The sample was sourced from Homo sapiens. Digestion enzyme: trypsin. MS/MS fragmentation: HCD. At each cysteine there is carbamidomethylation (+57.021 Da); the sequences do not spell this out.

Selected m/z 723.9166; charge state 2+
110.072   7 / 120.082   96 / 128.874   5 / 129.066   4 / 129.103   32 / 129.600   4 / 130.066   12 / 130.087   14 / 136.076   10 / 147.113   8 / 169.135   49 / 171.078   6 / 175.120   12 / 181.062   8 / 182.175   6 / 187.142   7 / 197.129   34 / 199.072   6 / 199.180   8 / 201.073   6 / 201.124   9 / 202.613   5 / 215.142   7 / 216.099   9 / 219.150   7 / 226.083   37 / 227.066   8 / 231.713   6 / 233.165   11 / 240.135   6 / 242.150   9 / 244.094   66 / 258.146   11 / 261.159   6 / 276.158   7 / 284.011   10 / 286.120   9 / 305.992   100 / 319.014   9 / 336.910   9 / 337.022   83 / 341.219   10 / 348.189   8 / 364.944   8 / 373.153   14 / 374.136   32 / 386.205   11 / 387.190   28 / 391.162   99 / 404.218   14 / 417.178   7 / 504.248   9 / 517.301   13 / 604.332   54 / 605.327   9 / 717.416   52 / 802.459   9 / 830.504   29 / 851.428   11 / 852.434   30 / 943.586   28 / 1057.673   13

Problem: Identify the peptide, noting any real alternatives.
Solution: NEFLLLLSLQEK
How sure: 99%

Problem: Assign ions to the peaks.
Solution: 120.082 -> immonium F | 129.103 -> y1-H2O+ | 130.087 -> y1-NH3+ | 147.113 -> y1+ | 201.124 -> internal LS | 216.099 -> a2+ | 226.083 -> b2-H2O+ | 227.066 -> b2-NH3+ | 233.165 -> internal FL-CO | 242.150 -> internal LQ | 244.094 -> b2+ | 258.146 -> y2-H2O+ | 261.159 -> internal FL | 276.158 -> y2+ | 373.153 -> b3-H2O+ | 374.136 -> b3-NH3+ | 386.205 -> y3-H2O+ | 387.190 -> y3-NH3+ | 391.162 -> b3+ | 404.218 -> y3+ | 504.248 -> b4+ | 517.301 -> y4+ | 604.332 -> y5+ | 717.416 -> y6+ | 830.504 -> y7+ | 943.586 -> y8+

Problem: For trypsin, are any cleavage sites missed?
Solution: No missed cleavages.

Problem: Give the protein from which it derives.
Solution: Divergent protein kinase domain 1B (DIPK1B, Q5VUD6), residues 204 to 215.

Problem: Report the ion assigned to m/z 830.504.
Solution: The signal at m/z 830.504 corresponds to y7+, namely the last 7 residues (LLSLQEK), charge 1+.